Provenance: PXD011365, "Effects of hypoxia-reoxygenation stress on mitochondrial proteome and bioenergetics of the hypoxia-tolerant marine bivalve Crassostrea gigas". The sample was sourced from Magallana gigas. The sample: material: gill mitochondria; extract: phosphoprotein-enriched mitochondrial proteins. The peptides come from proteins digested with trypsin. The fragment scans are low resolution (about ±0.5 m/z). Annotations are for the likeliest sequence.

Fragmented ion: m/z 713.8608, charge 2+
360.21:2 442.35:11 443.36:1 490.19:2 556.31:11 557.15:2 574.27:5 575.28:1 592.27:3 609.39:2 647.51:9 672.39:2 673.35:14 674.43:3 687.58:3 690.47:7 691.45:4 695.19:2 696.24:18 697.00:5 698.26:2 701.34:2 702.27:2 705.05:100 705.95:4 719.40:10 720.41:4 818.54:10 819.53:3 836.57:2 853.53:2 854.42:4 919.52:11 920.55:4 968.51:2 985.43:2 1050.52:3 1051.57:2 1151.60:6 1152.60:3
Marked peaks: b3-NH3 (360.21) | y4 (442.35) | y4 M+1 (443.36) | b4-H2O (490.19) | y5 (556.31) | y5 M+1 (557.15) | b5-NH3 (592.27) | b6-H2O (690.47) | y6-NH3 (702.27) | precursor-H2O++ (705.05) | y6 (719.40) | y6 M+1 (720.41) | y7 (818.54) | y7 M+1 (819.53) | b7-NH3 (854.42) | y8 (919.52) | y8 M+1 (920.55) | b8 (985.43) | y9 (1050.52) | y9 M+1 (1051.57) | y10 (1151.60) | y10 M+1 (1152.60)
Peptide call: QFTMTVYNPLGR
Chance of being right: 99%
Runners-up: none
Formula: C64H99N17O18S
Monoisotopic mass: 1425.7075 Da
Precursor error: -0.3 ppm
Matched intensity: 72%
Bond coverage: 7 of 11
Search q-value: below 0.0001
Stretches of unproven order: Q1-F2, P9-R12